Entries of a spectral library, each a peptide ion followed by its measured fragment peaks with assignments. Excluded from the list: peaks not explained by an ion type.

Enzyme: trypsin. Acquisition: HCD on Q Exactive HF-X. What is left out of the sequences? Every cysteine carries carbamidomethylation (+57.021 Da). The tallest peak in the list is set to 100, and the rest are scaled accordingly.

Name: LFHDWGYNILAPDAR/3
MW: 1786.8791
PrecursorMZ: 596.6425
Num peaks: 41
110.073 6 imm H
120.083 5 imm F
136.078 36 imm Y
157.136 4 internal-LA-CO
159.094 4 imm W
175.122 9 y1
185.132 4 internal-LA
199.183 4 internal-IL-CO
200.142 8 internal-NI-CO
213.090 3 internal-PD
227.179 3 internal-IL
228.137 3 internal-NI
229.132 4 y2-NH3
229.625 24 y4^2+
233.168 2 a2
246.159 100 y2
253.096 5 internal-HD
265.144 4 y5^2+
278.118 5 internal-YN
284.128 3 internal-APD
344.162 2 y3-NH3
361.188 8 y3
398.223 7 b3
441.213 7 y4-NH3
458.242 52 y4
508.722 4 b8-NH3^2+
512.255 3 y5-NH3
513.253 10 b4
517.235 11 b8^2+
529.280 76 y5
573.779 2 b9^2+
574.279 2 b9^2+ isotope
642.366 81 y6
671.340 3 a5
699.332 8 b5
755.452 9 y7
869.493 2 y8
919.421 16 b7
1016.447 3 b8-NH3
1033.466 45 b8
1146.552 14 b9
Assignment confidence: 0.99

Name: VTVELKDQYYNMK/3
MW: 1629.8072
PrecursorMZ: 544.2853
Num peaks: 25
101.073 16 imm Q
129.104 62 y1-H2O
130.088 12 y1-NH3
136.077 22 imm Y
147.115 24 y1
173.131 96 a2
183.115 19 b2-H2O
201.126 100 b2
278.156 9 y2
330.169 17 internal-TVE
372.192 9 internal-KDQ
392.202 10 y3
401.245 10 a4
429.239 10 b4
555.267 10 y4
601.805 17 y9^2+
657.321 20 y10-H2O^2+
666.328 12 y10^2+
715.863 22 y11^2+
718.327 8 y5
766.387 14 y12^2+
846.386 8 y6
961.419 24 y7
1089.514 10 y8
1202.599 6 y9
Assignment confidence: 0.99